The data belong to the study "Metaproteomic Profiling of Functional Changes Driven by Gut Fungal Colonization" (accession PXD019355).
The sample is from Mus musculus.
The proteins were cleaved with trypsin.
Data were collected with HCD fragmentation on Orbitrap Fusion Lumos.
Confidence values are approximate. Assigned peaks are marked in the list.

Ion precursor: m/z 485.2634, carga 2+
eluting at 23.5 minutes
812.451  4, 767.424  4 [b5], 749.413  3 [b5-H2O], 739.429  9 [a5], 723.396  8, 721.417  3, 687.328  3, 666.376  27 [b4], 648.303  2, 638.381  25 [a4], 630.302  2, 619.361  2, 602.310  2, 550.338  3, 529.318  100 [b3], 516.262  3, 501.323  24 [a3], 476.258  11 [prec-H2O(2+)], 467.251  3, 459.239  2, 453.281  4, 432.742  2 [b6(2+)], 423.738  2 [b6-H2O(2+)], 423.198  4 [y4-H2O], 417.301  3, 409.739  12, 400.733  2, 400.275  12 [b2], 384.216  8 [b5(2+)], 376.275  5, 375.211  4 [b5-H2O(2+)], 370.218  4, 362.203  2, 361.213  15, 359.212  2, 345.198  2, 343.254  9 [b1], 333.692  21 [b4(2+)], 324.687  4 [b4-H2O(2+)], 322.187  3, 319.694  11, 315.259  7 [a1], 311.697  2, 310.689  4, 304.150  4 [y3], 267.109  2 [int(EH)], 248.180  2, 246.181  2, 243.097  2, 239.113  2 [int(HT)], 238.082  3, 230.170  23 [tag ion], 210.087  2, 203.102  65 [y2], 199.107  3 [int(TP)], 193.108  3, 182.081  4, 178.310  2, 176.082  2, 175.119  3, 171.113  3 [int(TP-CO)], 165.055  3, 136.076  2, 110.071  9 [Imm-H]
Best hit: (tmt)-IGEHTPS (high)
Elemental formula: C39[13C]4H69N10[15N]O14; Mass error: -0.8 ppm; Share of listed intensity explained: 74%; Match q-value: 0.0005; From protein: Fructose-bisphosphate aldolase A (Aldoa, P05064); Residues: 154-160; Organism: Mus musculus; Specificity: one end was not made by the enzyme